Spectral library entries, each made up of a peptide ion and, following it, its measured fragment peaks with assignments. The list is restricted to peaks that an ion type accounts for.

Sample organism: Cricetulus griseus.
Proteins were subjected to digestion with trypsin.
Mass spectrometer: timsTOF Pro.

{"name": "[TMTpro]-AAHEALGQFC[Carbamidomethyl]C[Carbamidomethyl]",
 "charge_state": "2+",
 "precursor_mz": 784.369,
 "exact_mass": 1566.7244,
 "mz": [110.07,111.08,120.08,339.08,376.25,392.72,447.29,486.15,532.79,541.79,685.40,713.39,766.42,897.51,954.53],
 "intensity": [100,9,39,51,20,58,8,11,12,21,20,49,14,38,63],
 "label": ["imm H","imm H M+1","imm F","y(2)","b(1)","b(5)++","b(2)","y(3)","b(8)-H2O++","b(8)++","a(4)","b(4)","b(5)-H2O","b(6)","b(7)"]}
Reliability: 0.99